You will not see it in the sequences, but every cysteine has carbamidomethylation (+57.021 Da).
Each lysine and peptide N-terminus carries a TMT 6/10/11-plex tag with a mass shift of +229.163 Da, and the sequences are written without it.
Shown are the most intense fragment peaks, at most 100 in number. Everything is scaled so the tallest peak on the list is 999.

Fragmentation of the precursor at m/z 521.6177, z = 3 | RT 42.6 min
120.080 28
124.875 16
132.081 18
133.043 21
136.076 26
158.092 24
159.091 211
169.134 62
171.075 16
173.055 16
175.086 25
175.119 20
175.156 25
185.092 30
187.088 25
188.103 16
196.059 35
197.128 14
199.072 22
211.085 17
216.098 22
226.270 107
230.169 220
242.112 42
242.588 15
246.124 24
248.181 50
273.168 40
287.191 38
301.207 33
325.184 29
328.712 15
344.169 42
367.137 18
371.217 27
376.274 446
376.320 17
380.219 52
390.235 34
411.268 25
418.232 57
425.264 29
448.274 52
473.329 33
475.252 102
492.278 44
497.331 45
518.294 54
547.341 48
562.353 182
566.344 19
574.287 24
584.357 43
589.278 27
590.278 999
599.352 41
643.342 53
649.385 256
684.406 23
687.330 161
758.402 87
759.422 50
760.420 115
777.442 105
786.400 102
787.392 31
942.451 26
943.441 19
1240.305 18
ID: GMGDPVQSWK, 0.99
Modifications: only the fixed ones | Calculated monoisotopic mass: 1561.8328 Da | Explained intensity: 70% | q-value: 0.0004 | Species: Homo sapiens | Order not fixed by the main ion series: none
Marked peaks: {"y1": 376.274, "y2": 562.353, "y3": 649.385, "y4": 777.442, "b1": 287.191, "b2": 418.232, "b3": 475.252, "b4": 590.278, "b5": 687.330, "b6": 786.400, "y2-NH3^2": 273.168, "y4-NH3": 760.420, "y4-H2O^2": 380.219, "a2": 390.235, "a6": 758.402, "PV-CO internal": 169.134, "GD internal": 173.055, "QS-CO internal": 188.103, "PV internal": 197.128, "QS internal": 216.098, "PVQ internal": 325.184, "imm W": 159.091, "cleaved tag": 230.169}

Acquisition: Sample from Homo sapiens. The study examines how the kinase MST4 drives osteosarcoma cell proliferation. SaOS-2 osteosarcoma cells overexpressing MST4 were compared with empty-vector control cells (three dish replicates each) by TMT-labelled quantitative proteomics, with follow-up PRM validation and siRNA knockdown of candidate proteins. Sample details: strain: SaOS-2; material: osteosarcoma cells; tmt mix: MST4 overexpression and empty vector control, three replicates each. Digestion: trypsin. MS2 spectra: HCD, acquired on Orbitrap Fusion.